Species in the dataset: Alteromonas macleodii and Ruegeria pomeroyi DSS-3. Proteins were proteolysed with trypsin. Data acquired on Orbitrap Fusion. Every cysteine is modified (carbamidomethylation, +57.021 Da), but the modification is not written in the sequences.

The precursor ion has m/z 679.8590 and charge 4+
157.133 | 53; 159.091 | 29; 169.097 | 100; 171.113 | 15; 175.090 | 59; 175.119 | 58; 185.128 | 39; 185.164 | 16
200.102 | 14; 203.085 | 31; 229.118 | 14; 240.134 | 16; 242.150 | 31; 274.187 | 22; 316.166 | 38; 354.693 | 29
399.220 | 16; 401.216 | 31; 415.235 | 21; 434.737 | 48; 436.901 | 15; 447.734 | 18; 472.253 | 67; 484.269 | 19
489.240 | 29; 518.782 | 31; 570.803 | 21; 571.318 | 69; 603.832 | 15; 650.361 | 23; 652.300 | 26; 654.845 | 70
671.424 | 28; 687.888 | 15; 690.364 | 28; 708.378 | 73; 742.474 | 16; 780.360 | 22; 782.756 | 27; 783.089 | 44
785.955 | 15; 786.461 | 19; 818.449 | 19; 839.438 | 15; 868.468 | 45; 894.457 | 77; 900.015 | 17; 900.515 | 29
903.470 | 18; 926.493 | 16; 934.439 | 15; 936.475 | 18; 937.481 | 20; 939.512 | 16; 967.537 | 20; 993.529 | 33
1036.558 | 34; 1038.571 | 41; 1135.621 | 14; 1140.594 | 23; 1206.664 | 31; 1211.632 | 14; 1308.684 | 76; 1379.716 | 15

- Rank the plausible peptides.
  MAPAPLRAPDFAVAPAFVWHVAPER - 0.99

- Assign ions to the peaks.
  175.119 [y1], 401.216 [y3], 472.253 [y4], 571.318 [y5], 708.378 [y6], 354.693 [y6++], 894.457 [y7], 447.734 [y7++], 993.529 [y8], 1140.594 [y9], 570.803 [y9++], 1211.632 [y10], 1308.684 [y11], 654.845 [y11++], 436.901 [y11+++], 1379.716 [y12], 690.364 [y12++], 782.756 [y21+++], 203.085 [b2], 903.470 [b18-NH3++], 175.090 [a2], 169.097 [internal AP], 171.113 [internal AV], 240.134 [internal APA], 242.150 [internal AVA], 316.166 [internal PAF], 415.235 [internal PAFV], 650.361 [internal PLRAPD], 159.091 [immonium W], 783.089 [y21+++ isotope]

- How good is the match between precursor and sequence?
  The calculated m/z is 679.8600, so the error is -1.4 ppm.